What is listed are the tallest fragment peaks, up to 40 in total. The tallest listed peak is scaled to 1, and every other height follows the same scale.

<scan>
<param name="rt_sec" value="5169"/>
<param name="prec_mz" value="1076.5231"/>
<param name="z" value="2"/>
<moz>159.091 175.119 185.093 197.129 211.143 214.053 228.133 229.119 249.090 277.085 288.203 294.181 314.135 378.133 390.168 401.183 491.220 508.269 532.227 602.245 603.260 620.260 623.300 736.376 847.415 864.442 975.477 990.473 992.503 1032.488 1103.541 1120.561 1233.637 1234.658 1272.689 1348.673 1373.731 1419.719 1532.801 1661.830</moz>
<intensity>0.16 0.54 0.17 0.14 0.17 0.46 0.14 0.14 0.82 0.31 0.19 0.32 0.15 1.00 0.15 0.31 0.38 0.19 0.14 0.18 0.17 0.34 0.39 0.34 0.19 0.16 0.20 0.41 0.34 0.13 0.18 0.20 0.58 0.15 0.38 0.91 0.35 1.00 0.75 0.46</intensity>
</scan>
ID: TM(+15.99)ELELADLQQQLDDVFK
Conf.: 99%
Modified residues: oxidation on M2 | Molecular formula: C93H150N22O34S | Backbone bonds with an ion: 14 of 17 | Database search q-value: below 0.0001 | Source protein: Myosin motor domain-containing protein (DPMN_000729, A0A9D4MHX9) | Position in protein: 2002-2019 | Protein's organism: Dreissena polymorpha | Neutral mass: 2151.032 Da | Stretches of unproven order: T1-M2, D15-V16, F17-K18
Annotation: 185.093 = b2-CH4SO+; 229.119 = DL internal; 249.090 = b2+; 277.085 = M(+15.99)E internal; 294.181 = y2+; 314.135 = b3-CH4SO+; 378.133 = b3+; 390.168 = M(+15.99)EL internal; 491.220 = b4+; 508.269 = y4+; 602.245 = b5-H2O+; 620.260 = b5+; 623.300 = y5+; 736.376 = y6+; 847.415 = y7-NH3+; 864.442 = y7+; 975.477 = y8-NH3+; 992.503 = y8+; 1032.488 = b9+; 1103.541 = y9-NH3+; 1120.561 = y9+; 1233.637 = y10+; 1348.673 = y11+; 1419.719 = y12+; 1532.801 = y13+; 1661.830 = y14+

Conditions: Sample source (organism): Dreissena polymorpha. Digested with trypsin. Instrument of acquisition: Q Exactive.